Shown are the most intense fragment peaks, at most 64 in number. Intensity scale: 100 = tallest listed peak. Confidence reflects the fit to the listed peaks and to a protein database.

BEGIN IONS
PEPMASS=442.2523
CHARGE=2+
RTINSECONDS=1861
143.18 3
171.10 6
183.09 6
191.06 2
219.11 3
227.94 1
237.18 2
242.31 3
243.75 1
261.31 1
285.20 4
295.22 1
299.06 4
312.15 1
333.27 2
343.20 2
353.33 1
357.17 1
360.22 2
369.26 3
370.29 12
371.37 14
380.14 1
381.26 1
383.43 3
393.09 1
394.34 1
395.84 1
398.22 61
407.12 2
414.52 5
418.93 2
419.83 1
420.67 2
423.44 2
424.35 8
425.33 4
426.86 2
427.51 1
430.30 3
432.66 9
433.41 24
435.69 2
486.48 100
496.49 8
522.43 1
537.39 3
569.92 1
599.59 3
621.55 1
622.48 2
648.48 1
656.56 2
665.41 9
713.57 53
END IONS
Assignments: a2 (143.18), b2 (171.10), b4 (285.20), a5 (370.29), y3-H2O (371.37), b5 (398.22), prec-H2O++ (433.41), y4 (486.48), y5 (599.59), y6 (656.56), y7 (713.57)
Sequence: AVGGIPVDR
Probability: 0.99
Precursor error: -2.6 ppm; Backbone bonds with an ion: 4 of 8; Measured neutral mass: 882.490 Da; Order not shown by the fragments: A1-V2, P6-R9

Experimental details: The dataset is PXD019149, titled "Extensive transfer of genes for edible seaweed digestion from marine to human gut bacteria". The sample material stems from Bacteroides thetaiotaomicron. Experimental condition: strain: 3731. Protein cleavage by trypsin. Fragmentation was carried out by CID, with LTQ Orbitrap Classic as the instrument. MS2 resolution: low (0.5 m/z tolerance).